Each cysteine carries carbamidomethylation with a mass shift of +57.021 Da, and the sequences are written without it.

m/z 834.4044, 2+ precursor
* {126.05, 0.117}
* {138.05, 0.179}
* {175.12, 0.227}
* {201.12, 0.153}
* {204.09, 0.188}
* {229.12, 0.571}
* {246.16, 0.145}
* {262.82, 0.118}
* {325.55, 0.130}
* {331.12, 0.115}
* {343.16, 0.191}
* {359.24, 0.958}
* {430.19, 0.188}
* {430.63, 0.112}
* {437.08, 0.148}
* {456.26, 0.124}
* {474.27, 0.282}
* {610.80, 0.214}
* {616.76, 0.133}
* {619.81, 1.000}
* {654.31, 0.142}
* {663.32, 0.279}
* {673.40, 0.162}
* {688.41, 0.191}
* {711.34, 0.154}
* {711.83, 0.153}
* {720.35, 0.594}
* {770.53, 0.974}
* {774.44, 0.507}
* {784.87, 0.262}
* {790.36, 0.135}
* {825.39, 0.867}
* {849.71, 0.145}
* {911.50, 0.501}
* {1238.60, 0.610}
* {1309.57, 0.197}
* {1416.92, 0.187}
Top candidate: VENSPDDHTAKDIAR, probability 99%
Modifications: none; Precursor error: +1.9 ppm; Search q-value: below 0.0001; Measured neutral mass: 1666.794 Da; Order not fixed by the main ion series: P5-D7, A10-K11
Annotated peaks:
* {126.05, 0.117} "unassigned"
* {138.05, 0.179} "unassigned"
* {175.12, 0.227} "y_1"
* {201.12, 0.153} "a_2"
* {204.09, 0.188} "unassigned"
* {229.12, 0.571} "b_2"
* {246.16, 0.145} "y_2"
* {262.82, 0.118} "unassigned"
* {325.55, 0.130} "unassigned"
* {331.12, 0.115} "internal ENS"
* {343.16, 0.191} "b_3"
* {359.24, 0.958} "y_3"
* {430.19, 0.188} "b_4"
* {430.63, 0.112} "unassigned"
* {437.08, 0.148} "unassigned"
* {456.26, 0.124} "y_8++"
* {474.27, 0.282} "y_4"
* {610.80, 0.214} "y_11-H2O++"
* {616.76, 0.133} "unassigned"
* {619.81, 1.000} "y_11++"
* {654.31, 0.142} "unassigned"
* {663.32, 0.279} "y_12++"
* {673.40, 0.162} "y_6"
* {688.41, 0.191} "unassigned"
* {711.34, 0.154} "y_13-H2O++"
* {711.83, 0.153} "b_13++"
* {720.35, 0.594} "y_13++"
* {770.53, 0.974} "unassigned"
* {774.44, 0.507} "y_7"
* {784.87, 0.262} "y_14++"
* {790.36, 0.135} "unassigned"
* {825.39, 0.867} "precursor-H2O++"
* {849.71, 0.145} "unassigned"
* {911.50, 0.501} "y_8"
* {1238.60, 0.610} "y_11"
* {1309.57, 0.197} "b_12"
* {1416.92, 0.187} "unassigned"

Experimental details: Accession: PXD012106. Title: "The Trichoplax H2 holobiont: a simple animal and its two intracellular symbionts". The specimen is from Trichoplax sp. H2. Experimental condition: material: whole animals. Proteolysis: trypsin. Instrument and fragmentation method: Q Exactive, HCD.